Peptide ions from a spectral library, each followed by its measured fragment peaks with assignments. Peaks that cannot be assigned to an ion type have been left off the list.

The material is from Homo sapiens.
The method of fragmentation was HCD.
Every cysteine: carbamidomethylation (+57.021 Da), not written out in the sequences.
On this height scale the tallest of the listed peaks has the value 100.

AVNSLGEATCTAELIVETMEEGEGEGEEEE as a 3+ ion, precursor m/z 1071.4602
102.055 <33> "immonium E"
130.050 <32> "y_1-H2O"
148.060 <50> "y_1"
171.112 <12> "b_2"
187.071 <44> "int(GE)"
229.118 <6> "int(VE)"
244.093 <13> "int(GEG)"
259.092 <100> "y_2-H2O"
277.102 <18> "y_2"
285.155 <7> "b_3"
298.102 <17> "int(EEG-H2O)"
316.113 <29> "int(EEG)"
354.176 <14> "b_4-H2O"
372.187 <16> "b_4"
373.132 <8> "int(EGEG)"
388.135 <24> "y_3-H2O"
406.144 <14> "y_3"
445.156 <7> "int(EEGE)"
467.258 <21> "b_5-H2O"
485.269 <15> "b_5"
491.178 <13> "int(ETME)"
574.199 <14> "y_5-H2O"
671.333 <13> "b_7"
742.367 <15> "b_8"
778.267 <20> "y_7"
843.419 <6> "b_9"
946.322 <13> "y_9-H2O"
964.329 <19> "y_9"
1222.409 <7> "y_11"
1304.571 <45> "b_13"
1399.647 <7> "b_14-H2O"
1417.658 <37> "b_14"
1512.735 <8> "b_15-H2O"
1530.729 <15> "b_15"
1531.741 <23> "b_15 13C"
Probability: 0.99

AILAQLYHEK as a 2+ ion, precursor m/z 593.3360
110.071 <5> "immonium H"
129.102 <3> "y_1-H2O"
136.076 <3> "immonium Y"
147.113 <4> "y_1"
157.134 <100> "a_2"
185.129 <70> "b_2"
200.103 <5> "int(AQ)"
258.146 <4> "y_2-H2O"
267.108 <20> "int(HE)"
276.155 <6> "y_2"
298.213 <20> "b_3"
301.129 <8> "int(YH)"
313.187 <9> "int(LAQ)"
400.209 <5> "y_6-H2O^2"
400.705 <6> "y_6-NH3^2"
413.214 <40> "y_3"
414.213 <15> "int(LYH)"
444.730 <5> "y_7^2"
501.274 <15> "y_8^2"
576.277 <38> "y_4"
689.355 <29> "y_5"
800.397 <19> "y_6-NH3"
817.421 <24> "y_6"
888.458 <63> "y_7"
1001.542 <62> "y_8"
Probability: 0.99